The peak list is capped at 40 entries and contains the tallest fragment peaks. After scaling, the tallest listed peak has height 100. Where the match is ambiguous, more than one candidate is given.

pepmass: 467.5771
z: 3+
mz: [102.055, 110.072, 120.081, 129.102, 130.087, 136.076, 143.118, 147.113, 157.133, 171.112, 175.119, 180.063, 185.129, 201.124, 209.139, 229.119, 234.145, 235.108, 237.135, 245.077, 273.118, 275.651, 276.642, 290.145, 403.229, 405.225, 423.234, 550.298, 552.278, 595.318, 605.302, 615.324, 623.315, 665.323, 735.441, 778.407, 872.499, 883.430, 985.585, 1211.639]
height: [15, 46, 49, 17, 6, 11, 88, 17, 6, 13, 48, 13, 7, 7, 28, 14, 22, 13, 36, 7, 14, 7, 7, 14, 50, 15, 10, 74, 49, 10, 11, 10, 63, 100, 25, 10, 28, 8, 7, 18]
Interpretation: HVSVEALDFIDR [0.99]
PTMs: none
Precursor mass error: -0.1 ppm
Explained intensity: 70%
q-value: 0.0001
Protein: Titin isoform X1 (ttn.1, A0AC58GHJ4)
Residues: 25811-25822
Species: Danio rerio
Order not shown by the fragments: H1-V2, S3-V4
What each peak is: 665.323 is y5 | 550.298 is y4 | 623.315 is b6 | 403.229 is y3 | 552.278 is b5 | 120.081 is imm F | 175.119 is y1 | 110.072 is imm H | 237.135 is b2 | 209.139 is a2 | 405.225 is b4-H2O | 102.055 is imm E | 290.145 is y2 | 229.119 is int(VE) | 273.118 is y2-NH3 | 605.302 is b6-H2O | 423.234 is b4 | 595.318 is a6 | 778.407 is y6 | 185.129 is int(AL) | 201.124 is int(VE-CO) | 276.642 is b5++ | 275.651 is y4++ | 157.133 is int(AL-CO)

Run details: organism=Danio rerio. 25 larval heads lysed in LYSE buffer with beads and sonication; iST kit (PreOmics) digestion; C18 nano-LC (Ultimate 3000 RSLCnano) on Q Exactive, HCD; MaxQuant label-free quantification. Protease: trypsin. The instrument was Q Exactive. Processing: isotope clusters collapsed and converted to charge 1; other peaks left as measured.